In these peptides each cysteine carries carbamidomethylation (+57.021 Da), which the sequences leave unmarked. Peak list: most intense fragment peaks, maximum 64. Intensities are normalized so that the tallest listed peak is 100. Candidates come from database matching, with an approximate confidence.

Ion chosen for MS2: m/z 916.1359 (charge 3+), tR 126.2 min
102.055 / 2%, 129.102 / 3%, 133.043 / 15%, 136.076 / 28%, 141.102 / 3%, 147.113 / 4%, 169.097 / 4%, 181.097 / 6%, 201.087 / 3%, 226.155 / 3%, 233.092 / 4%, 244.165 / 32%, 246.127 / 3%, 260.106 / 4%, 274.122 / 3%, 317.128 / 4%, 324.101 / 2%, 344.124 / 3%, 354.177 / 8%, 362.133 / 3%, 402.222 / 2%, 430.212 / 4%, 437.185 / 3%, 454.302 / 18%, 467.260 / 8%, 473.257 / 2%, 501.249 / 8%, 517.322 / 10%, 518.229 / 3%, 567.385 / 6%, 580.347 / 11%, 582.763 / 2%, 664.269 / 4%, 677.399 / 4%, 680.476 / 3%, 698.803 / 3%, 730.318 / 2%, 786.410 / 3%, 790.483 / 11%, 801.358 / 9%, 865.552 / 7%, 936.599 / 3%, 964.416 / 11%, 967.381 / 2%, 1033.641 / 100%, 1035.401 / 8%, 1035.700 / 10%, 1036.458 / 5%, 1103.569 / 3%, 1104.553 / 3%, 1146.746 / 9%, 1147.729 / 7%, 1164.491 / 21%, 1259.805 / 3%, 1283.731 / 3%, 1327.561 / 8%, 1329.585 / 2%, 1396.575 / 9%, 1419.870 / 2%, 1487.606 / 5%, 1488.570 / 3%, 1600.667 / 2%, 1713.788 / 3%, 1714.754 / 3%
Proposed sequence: VCGLAN[Deamidated]GGAYAEYCLLPAGQILPIPK, 0.95
Error: -0.4 ppm | Explained intensity: 75% | Bonds covered: 19 of 25 | Precursor neutral mass: 2745.386 Da | Residues whose order the peaks leave open: V1-C2, N6-G8, A11-E12, G19-Q20, P23-I24
Fragment annotation: 1033.641: y10 | 244.165: y2 | 136.076: imm(Y) | 1164.491: b12 | 454.302: y4 | 133.043: imm(C(cam)) | 964.416: b10 | 580.347: int(PAGQIL) | 517.322: y10^2+ | 801.358: b9 | 467.260: int(PAGQI) | 354.177: int(PAGQ) | 1327.561: b13 | 501.249: b5 | 865.552: y8 | 567.385: y5 | 1487.606: b14 | 317.128: b3 | 260.106: b2 | 169.097: int(PA) | 147.113: y1 | 430.212: b4 | 141.102: int(PA-CO) | 129.102: y1-H2O | 936.599: y9 | 1259.805: y12 | 680.476: y6 | 226.155: y2-H2O | 201.087: int(AE) | 274.122: int(CL) | 246.127: int(CL-CO) | 437.185: int(YCL) | 1600.667: b15 | 102.055: imm(E) | 473.257: a5 | 324.101: int(YC) | 730.318: b8

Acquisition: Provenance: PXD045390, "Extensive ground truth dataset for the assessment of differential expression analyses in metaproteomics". Protease: trypsin. Acquired on Orbitrap Exploris 480 with HCD.